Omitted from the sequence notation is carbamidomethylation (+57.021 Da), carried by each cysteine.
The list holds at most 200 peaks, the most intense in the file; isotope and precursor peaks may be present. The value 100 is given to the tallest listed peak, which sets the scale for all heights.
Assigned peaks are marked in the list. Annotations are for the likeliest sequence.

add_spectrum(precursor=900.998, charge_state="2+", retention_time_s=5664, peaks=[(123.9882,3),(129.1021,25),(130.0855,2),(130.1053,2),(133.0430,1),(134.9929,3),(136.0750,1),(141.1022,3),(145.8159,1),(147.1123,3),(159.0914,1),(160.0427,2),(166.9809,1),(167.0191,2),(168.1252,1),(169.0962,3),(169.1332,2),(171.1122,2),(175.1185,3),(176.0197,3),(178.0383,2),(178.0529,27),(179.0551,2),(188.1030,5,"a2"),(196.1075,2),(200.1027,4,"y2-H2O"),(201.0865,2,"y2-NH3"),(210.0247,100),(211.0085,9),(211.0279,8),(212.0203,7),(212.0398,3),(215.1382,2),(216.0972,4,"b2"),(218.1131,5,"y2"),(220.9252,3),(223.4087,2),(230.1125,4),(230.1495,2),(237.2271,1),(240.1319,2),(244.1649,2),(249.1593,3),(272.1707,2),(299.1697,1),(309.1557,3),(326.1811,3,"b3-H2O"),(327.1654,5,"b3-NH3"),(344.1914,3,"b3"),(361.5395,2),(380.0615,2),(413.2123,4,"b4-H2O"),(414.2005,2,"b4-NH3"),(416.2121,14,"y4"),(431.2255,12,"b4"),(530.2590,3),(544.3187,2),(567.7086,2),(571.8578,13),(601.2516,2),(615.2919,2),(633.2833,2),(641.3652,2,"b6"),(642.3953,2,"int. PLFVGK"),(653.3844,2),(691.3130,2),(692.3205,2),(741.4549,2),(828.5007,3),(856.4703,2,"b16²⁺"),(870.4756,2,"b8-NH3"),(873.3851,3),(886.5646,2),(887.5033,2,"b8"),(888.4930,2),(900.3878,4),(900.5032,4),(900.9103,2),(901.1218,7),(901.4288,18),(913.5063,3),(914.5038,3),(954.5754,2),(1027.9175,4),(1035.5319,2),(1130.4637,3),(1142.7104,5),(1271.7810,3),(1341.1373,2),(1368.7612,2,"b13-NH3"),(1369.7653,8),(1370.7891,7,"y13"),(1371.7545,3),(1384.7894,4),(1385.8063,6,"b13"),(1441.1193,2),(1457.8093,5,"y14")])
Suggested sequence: NTKSPLFVGKVVN[+0.9840]PTQA (30%) or NTKSPLFVGKVVNPTQA selected as M+1 (10%)
The extra dalton could be deamidation or an isotope peak.

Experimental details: Species in the dataset: Homo sapiens and Mus musculus. For digestion, trypsin was used. Note that the instrument was Q Exactive.